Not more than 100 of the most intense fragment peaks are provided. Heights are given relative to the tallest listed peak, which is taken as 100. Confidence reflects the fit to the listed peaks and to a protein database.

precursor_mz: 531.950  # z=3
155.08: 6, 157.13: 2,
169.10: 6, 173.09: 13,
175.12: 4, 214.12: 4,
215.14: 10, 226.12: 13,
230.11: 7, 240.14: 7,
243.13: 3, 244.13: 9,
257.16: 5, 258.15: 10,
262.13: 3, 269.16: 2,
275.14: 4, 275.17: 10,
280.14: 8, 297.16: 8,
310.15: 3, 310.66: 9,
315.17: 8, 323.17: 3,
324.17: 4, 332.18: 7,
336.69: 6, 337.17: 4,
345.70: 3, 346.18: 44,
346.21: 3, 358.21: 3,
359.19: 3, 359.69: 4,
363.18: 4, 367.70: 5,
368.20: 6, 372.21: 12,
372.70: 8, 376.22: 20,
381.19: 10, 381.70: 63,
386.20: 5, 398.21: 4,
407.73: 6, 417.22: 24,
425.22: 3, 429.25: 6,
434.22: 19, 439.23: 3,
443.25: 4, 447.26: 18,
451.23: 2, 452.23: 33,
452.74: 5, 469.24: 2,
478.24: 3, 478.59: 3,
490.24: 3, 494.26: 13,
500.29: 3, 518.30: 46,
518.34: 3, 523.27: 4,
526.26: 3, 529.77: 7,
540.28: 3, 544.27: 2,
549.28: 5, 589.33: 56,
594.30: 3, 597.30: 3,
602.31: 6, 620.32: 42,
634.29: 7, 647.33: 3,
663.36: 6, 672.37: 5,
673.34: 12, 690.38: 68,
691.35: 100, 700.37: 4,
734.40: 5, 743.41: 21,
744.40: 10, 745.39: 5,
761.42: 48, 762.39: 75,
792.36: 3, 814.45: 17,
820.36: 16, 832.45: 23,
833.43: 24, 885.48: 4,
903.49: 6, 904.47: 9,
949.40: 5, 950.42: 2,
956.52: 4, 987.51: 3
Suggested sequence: AAHTAPAAAAATAAATQK, near certain
PTMs: none | Calculated monoisotopic mass: 1592.8271 Da | Share of listed intensity explained: 87% | Cleavages seen: 14 of 17 | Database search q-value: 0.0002 | Order not fixed by the main ion series: A1-H3, Q17-K18
Annotated peaks: 155.08 -> TA-H2O internal | 169.10 -> AP internal | 173.09 -> TA internal | 214.12 -> AAA internal | 226.12 -> AAT-H2O internal | 230.11 -> TQ internal | 240.14 -> APA internal | 244.13 -> AAT internal | 257.16 -> y2-H2O | 258.15 -> y2-NH3 | 262.13 -> b3-H2O | 275.14 -> b6++ | 275.17 -> y2 | 280.14 -> b3 | 310.15 -> AHT internal | 310.66 -> b7++ | 315.17 -> AAAT internal | 336.69 -> y7-H2O++ | 337.17 -> b8-H2O++ | 345.70 -> y7++ | 346.18 -> b8++ | 358.21 -> y3-H2O | 363.18 -> b4-H2O | 372.21 -> y8-H2O++ | 372.70 -> b9-H2O++ | 376.22 -> y3 | 381.19 -> b4 | 381.70 -> b9++ | 407.73 -> y9-H2O++ | 417.22 -> b10++ | 429.25 -> y4-H2O | 434.22 -> b5-H2O | 443.25 -> y10-H2O++ | 447.26 -> y4 | 452.23 -> b5 | 452.74 -> b11++ | 494.26 -> b12-H2O++ | 500.29 -> y5-H2O | 518.30 -> y5 | 529.77 -> b13-H2O++ | 549.28 -> b6 | 589.33 -> y6 | 602.31 -> b7-H2O | 620.32 -> b7 | 663.36 -> a8 | 672.37 -> y7-H2O | 673.34 -> b8-H2O | 690.38 -> y7 | 691.35 -> b8 | 734.40 -> a9 | 743.41 -> y8-H2O | 744.40 -> y8-NH3 | 761.42 -> y8 | 762.39 -> b9 | 814.45 -> y9-H2O | 832.45 -> y9 | 833.43 -> b10 | 885.48 -> y10-H2O | 903.49 -> y10 | 904.47 -> b11 | 956.52 -> y11-H2O | 987.51 -> b12-H2O

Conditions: Cleaved with trypsin. The instrument was Orbitrap Fusion, and the fragmentation method was HCD.